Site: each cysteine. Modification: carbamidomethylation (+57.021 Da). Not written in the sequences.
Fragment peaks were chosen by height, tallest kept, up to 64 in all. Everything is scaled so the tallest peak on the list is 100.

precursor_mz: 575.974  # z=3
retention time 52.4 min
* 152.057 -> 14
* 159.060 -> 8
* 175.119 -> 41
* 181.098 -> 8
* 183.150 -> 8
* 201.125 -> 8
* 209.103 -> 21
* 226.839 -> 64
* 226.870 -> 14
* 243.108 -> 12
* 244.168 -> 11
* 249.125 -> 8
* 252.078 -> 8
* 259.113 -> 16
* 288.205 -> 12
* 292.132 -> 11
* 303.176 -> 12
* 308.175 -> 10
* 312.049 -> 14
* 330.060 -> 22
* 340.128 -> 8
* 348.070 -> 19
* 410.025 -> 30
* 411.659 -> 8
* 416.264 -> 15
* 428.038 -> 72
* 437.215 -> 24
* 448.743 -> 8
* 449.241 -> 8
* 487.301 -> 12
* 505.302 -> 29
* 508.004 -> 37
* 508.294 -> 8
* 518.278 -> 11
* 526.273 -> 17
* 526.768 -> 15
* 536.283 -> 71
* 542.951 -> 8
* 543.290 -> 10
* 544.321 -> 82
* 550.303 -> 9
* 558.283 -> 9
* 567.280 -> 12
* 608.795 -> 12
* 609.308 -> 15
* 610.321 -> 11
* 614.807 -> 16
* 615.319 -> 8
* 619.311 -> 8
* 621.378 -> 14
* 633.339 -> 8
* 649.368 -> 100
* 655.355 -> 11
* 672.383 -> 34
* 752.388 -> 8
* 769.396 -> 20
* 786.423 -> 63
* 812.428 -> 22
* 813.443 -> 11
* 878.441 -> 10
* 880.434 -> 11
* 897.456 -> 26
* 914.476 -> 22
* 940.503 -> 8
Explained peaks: y1 175.119 | y2 303.176 | y3 416.264 | y4 487.301 | y5 544.321 | y6 672.383 | y7 786.423 | y8 914.476 | b2 209.103 | b3 308.175 | b4 437.215 | b5 536.283 | b6 649.368 | b7 812.428 | b8 940.503 | y6-17 655.355 | y7-17 769.396 | y8-17 897.456 | b5-18 518.278 | int. QN 243.108 | int. YQ 292.132
Sequences that fit:
#1 HAVEVLYQNQGALQR 99%
Modified residues: none
Theoretical neutral mass: 1724.8958 Da
Share of listed intensity explained: 49%
Bonds covered: 13 of 14
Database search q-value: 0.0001
Protein match: 3-deoxy-D-manno-octulosonic acid transferase (waaA, P0AC77)
Precursor neutral mass: 1724.900 Da
Order not shown by the fragments: H1-A2

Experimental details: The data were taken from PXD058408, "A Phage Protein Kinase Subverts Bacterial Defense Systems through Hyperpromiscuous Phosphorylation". The analysed material came from Escherichia coli. Recorded for this sample: material: cells. Proteolysis: trypsin. These are HCD spectra.